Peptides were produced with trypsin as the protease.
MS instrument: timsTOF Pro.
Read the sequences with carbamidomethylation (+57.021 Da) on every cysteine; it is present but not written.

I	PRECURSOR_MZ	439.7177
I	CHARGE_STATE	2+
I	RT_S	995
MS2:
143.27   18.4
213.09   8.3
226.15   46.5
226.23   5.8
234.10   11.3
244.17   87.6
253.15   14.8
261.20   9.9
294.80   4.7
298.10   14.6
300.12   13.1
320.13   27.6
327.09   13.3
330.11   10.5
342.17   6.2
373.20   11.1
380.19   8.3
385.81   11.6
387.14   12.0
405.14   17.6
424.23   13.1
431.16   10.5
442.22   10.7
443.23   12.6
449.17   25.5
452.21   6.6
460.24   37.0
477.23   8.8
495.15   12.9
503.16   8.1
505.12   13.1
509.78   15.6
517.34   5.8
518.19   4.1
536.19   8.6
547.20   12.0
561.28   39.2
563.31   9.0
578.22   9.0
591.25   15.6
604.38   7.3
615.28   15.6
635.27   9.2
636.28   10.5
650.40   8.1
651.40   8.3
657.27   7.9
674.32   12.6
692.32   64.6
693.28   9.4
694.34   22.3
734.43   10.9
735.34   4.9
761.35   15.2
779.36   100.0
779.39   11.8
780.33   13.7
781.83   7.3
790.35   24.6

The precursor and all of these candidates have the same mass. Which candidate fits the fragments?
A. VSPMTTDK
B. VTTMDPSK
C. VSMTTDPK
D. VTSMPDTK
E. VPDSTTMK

Answer: C (VSMTTDPK).

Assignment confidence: 99%
Peak identities:
- y7, 779.36
- y2, 244.17
- y6, 692.32
- y2-H2O, 226.15
- y5, 561.28
- y4, 460.24
- internal-SMT, 320.13
- internal-MTTD, 449.17
- y7-H2O, 761.35
- y6-H2O, 674.32
- b6, 635.27
- y3-NH3, 342.17